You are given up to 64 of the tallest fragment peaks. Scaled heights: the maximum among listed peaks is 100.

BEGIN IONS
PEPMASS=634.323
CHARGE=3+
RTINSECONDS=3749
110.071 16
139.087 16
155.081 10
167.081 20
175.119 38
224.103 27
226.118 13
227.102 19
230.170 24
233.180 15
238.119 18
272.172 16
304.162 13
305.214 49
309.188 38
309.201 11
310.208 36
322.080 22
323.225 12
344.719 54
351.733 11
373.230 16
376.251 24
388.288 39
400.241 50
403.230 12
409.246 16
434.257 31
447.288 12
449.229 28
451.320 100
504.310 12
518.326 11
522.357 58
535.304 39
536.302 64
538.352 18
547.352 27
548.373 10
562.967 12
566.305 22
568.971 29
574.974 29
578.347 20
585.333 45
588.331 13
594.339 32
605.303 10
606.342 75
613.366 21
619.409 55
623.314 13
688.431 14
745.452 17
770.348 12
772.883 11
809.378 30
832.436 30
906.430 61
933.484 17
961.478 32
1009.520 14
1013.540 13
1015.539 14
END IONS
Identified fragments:
451.32 → y1
522.36 → y2
619.41 → y3
310.21 → y3++
434.26 → b1
535.30 → b2
606.34 → b3
832.44 → b5
961.48 → b6
688.43 → y4-H3PO4
344.72 → y4-H3PO4++
745.45 → y5-H3PO4
373.23 → y5-H3PO4++
588.33 → b3-H2O
578.35 → a3
933.48 → a6
322.08 → int(PGS[+79.9663])
305.21 → whole tag
Likeliest peptide: [+304.2071]-ETAPEEPGS[+79.9663]PAK[+304.2071]
Estimated probability: 0.99
Molecular formula: C67[13C]14H132N15[15N]4O30P
Share of listed intensity explained: 40%
Cleavages seen: 8 of 11
Order not fixed by the main ion series: P4-E5, P7-S9

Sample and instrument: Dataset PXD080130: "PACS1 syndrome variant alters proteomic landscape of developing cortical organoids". organism=Homo sapiens. Experimental condition: material: cortical organoids. Digestion: trypsin. Spectra were acquired by HCD fragmentation; the instrument was Orbitrap Fusion Lumos.